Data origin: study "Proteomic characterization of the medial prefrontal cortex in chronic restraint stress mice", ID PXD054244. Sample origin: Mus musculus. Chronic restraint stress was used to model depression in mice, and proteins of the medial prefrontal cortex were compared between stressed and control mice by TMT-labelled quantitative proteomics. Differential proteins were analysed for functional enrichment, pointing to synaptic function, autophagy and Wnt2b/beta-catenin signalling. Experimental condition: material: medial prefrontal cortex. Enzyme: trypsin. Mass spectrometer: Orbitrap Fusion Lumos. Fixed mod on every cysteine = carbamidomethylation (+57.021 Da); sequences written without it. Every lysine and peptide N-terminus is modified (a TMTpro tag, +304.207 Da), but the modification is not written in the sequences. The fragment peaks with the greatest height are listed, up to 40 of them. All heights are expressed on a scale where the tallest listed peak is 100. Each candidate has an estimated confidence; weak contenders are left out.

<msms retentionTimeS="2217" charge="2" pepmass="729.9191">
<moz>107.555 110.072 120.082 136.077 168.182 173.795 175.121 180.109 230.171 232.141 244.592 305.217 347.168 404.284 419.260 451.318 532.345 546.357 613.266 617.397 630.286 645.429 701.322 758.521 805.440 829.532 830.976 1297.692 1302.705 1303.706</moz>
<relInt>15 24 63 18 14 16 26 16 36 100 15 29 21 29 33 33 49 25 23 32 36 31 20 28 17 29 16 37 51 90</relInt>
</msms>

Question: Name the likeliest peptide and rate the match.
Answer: NLILAPGEDGR
Conf.: 99%

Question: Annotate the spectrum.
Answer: y1 = 175.121 | y2 = 232.141 | y3 = 347.168 | y6 = 630.286 | y7 = 701.322 | b1 = 419.260 | b2 = 532.345 | b3 = 645.429 | b4 = 758.521 | y6-NH3 = 613.266 | whole tag = 305.217

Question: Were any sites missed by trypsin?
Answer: Zero.

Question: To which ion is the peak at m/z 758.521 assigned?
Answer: Ion: b4. m/z: 758.521. Corresponds to the first 4 residues (NLIL), charge 1+.

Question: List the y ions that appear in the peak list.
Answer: y1, y2, y3, y6 and y7.

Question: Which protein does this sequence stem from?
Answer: Neurofascin (Nfasc, Q810U3), residues 345 to 355.